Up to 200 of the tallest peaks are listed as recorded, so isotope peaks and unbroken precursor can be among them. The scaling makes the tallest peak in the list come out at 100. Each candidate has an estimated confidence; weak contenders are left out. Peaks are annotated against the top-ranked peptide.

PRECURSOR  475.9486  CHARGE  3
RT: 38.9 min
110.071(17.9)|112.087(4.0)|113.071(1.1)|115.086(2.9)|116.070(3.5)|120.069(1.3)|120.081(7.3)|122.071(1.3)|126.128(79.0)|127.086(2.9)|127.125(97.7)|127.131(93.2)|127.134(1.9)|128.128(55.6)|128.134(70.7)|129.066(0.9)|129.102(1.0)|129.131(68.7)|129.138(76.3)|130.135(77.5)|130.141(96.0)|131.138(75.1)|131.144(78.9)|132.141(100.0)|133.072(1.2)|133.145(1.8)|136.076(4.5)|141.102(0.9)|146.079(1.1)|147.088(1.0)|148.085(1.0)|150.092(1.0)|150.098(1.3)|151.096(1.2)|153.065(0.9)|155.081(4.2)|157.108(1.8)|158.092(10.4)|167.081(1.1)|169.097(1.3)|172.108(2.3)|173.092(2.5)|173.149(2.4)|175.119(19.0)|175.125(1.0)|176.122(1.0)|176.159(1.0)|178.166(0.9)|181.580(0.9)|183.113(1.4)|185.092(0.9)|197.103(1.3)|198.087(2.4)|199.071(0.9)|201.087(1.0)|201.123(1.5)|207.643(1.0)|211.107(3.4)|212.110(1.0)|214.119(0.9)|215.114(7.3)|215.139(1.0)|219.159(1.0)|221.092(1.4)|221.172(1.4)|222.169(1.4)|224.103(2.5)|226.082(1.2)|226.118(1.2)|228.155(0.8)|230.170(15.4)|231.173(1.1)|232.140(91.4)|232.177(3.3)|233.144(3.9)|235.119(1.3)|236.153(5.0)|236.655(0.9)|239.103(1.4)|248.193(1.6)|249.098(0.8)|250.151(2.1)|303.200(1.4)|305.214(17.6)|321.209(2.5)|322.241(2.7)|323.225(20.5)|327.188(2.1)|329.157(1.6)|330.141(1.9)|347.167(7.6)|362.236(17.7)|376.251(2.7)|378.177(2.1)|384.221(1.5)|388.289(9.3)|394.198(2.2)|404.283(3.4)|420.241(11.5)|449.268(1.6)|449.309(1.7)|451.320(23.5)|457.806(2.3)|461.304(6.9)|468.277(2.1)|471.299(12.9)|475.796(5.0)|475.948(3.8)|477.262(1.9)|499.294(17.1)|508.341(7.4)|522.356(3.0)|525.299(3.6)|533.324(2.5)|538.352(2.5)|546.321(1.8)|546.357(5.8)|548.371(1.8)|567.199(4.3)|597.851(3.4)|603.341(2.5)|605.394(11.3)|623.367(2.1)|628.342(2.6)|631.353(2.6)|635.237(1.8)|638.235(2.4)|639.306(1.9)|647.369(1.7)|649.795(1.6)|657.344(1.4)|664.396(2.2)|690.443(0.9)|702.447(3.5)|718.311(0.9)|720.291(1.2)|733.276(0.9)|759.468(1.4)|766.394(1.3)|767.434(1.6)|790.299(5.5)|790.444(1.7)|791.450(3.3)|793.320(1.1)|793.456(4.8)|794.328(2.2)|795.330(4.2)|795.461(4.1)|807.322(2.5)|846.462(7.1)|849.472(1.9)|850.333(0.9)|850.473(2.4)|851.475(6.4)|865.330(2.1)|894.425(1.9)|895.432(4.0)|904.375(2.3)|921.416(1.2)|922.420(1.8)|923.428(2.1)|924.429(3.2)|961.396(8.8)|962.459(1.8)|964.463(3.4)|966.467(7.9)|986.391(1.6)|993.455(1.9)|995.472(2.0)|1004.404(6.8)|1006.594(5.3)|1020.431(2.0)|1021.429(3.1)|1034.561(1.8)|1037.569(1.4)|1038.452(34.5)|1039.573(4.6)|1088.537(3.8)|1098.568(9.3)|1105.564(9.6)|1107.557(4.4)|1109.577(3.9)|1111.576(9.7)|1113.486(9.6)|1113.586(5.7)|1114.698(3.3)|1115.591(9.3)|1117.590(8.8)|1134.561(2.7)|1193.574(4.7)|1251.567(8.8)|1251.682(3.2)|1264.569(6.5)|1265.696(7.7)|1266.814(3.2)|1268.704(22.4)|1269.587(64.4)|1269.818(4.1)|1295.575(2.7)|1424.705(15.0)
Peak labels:
m/z 175.119: y1
m/z 232.140: y2
m/z 347.167: y3
m/z 1006.594: y6
m/z 420.241: b1
m/z 533.324: b2
m/z 647.369: b3
m/z 597.851: b5++
m/z 157.108: y1-H2O
m/z 158.092: y1-NH3
m/z 215.114: y2-NH3
m/z 329.157: y3-H2O
m/z 330.141: y3-NH3
m/z 475.948: parent+++
m/z 112.087: imm R-NH3
m/z 305.214: intact tag
m/z 126.128: reporter ion
m/z 127.125: reporter ion
m/z 127.131: reporter ion
m/z 127.134: reporter ion
m/z 128.128: reporter ion
m/z 128.134: reporter ion
m/z 129.131: reporter ion
m/z 129.138: reporter ion
m/z 130.135: reporter ion
m/z 130.141: reporter ion
m/z 131.138: reporter ion
m/z 131.144: reporter ion
m/z 132.141: reporter ion
m/z 133.145: reporter ion
m/z 176.122: y1 isotope
m/z 233.144: y2 isotope
Suggested sequence: [TMTpro]-DLNK[TMTpro]DGR
Probability correct: 95%
Modifications: a TMTpro tag on the N-terminus and a TMTpro tag on K4 | Formula: C48[13C]14H106N14[15N]4O19 | Error: +0.5 ppm | Intensity explained: 62% | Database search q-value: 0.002 | Protein match: Reticulocalbin-3 (Rcn3, Q8BH97) | Location: 254-260 | Precursor neutral mass: 1424.824 Da | Stretches of unproven order: none

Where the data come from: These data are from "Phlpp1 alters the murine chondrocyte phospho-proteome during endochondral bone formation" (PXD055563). Taxon: Mus musculus. The sample: material: chondrocytes; extract: total protein (unenriched); fraction: 05. Protein digestion was performed with trypsin. The mass spectrometer was Orbitrap Fusion Lumos.